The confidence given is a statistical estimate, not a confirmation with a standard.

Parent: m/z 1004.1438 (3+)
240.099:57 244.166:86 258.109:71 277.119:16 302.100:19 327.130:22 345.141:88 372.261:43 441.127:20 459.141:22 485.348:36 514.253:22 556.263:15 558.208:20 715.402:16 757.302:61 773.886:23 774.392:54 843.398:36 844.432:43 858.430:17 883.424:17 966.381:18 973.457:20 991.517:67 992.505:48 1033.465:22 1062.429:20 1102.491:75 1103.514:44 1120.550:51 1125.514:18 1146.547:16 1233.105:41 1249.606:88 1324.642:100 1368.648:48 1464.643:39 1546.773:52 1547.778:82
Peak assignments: 244.166: y_2, 258.109: b_3-H2O, 277.119: EF internal, 345.141: b_4-H2O, 372.261: y_3, 485.348: y_4, 514.253: PSTLD internal, 556.263: PSIEE internal, 715.402: y_6, 773.886: y_13^2+, 844.432: y_7, 991.517: y_8, 1103.514: y_9-NH3, 1120.550: y_9, 1125.514: y_19^2+, 1249.606: y_10, 1324.642: y_23^2+, 1464.643: b_14, 1546.773: y_13, 1547.778: y_13 isotope
Matches:
* SSTSPSTLDSKEDEPSIEEFEDDIKPK	90%
Modifications: none
Molecular formula: C127H200N30O54
Theoretical neutral mass: 3009.3826 Da
Precursor mass error: +8.9 ppm
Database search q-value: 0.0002
Organism: Dictyostelium discoideum
Order not fixed by the main ion series: S1-S4, P5-L8, D9-E14, P15-I17, P26-K27

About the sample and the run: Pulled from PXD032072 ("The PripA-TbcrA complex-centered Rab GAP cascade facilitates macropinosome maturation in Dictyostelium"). The sample under study is from Dictyostelium discoideum. The sample was digested using trypsin. Recorded with HCD fragmentation (instrument: Q Exactive).